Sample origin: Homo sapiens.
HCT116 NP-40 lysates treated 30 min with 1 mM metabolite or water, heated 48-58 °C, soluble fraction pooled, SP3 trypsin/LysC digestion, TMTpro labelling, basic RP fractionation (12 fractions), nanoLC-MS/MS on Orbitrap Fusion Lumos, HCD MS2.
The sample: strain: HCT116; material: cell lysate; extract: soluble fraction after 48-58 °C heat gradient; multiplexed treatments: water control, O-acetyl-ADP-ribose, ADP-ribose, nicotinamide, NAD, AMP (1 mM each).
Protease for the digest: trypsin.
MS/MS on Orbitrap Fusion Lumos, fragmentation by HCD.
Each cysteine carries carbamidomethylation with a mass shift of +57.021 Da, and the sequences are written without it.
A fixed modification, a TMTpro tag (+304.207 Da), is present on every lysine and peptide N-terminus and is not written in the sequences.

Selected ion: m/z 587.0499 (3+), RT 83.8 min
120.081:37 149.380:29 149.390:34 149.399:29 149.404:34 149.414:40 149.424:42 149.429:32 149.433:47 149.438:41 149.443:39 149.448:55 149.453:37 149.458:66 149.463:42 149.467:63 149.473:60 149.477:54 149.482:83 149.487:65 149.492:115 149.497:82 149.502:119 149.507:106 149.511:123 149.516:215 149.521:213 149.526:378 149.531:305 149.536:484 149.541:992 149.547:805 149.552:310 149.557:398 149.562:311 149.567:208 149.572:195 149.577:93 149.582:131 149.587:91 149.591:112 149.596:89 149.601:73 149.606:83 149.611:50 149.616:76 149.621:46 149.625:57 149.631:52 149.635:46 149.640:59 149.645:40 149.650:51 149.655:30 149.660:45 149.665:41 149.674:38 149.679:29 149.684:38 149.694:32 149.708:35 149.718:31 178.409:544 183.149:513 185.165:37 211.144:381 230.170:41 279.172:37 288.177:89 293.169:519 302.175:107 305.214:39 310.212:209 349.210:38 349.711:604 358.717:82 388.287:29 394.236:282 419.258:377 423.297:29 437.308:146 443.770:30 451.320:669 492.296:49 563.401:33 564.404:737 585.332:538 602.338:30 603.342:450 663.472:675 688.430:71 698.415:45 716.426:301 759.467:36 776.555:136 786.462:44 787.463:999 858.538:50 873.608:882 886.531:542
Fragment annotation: y1 +K = 451.320; y2 +L = 564.404; y3 +V = 663.472; y4 +I = 776.555; y5 +P = 873.608; y5 2+ = 437.308; b1 +N = 419.258; b3 +PS = 603.342; b4 +I = 716.426; b5 +A = 787.463; b6 +V = 886.531; b3-H2O = 585.332; b4-H2O = 698.415; a4 = 688.430; a5 = 759.467; a6 = 858.538; internal VPI = 310.212; internal PIVL = 423.297; tag ion = 305.214
Best hit: NPSIAVPIVLK (confident)
Molecular formula: C70[13C]14H145N15[15N]4O20; Calculated monoisotopic mass: 1758.1264 Da; Precursor error: +0.8 ppm; Share of listed intensity explained: 38%; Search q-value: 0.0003; Protein match: Paired amphipathic helix protein Sin3a (SIN3A, Q96ST3); Position in protein: 687-697; Protein's organism: Homo sapiens; Stretches of unproven order: P2-S3